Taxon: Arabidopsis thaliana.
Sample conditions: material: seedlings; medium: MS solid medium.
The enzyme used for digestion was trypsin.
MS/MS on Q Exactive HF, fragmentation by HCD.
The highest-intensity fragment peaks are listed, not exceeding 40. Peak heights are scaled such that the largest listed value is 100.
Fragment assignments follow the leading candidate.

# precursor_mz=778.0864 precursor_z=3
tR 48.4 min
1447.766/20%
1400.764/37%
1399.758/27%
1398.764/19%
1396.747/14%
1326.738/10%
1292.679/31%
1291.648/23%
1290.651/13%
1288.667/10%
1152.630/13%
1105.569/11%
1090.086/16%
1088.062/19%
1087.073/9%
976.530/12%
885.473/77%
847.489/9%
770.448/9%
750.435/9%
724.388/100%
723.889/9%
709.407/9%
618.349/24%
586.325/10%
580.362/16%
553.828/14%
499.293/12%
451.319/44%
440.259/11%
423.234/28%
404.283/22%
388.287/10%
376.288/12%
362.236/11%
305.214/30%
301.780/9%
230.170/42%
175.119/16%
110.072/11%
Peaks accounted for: 451.319 = y1 | 580.362 = y2 | 553.828 = y7^2+ | 618.349 = y8^2+ | 1447.766 = y10 | 724.388 = y10^2+ | 362.236 = b1 | 499.293 = b2 | 586.325 = b3 | 770.448 = b5 | 885.473 = b6 | 976.530 = y6-17 | 110.072 = immonium H | 305.214 = cleaved tag
Proposed peptide: (tmtpro)-GHSLADPDELRDAAEK(tmtpro)
Probability correct: 0.99
Also possible: nothing close
Modifications: a TMTpro tag on the N-terminus and a TMTpro tag on K16; Molecular formula: C87[13C]14H164N24[15N]4O34; Calculated monoisotopic mass: 2331.2316 Da; Mass error: +2.5 ppm; Intensity explained: 47%; Cleavages seen: 9 of 15; Precursor neutral mass: 2331.237 Da; Residues the ladder does not order: L4-A5, P7-D8, L10-A14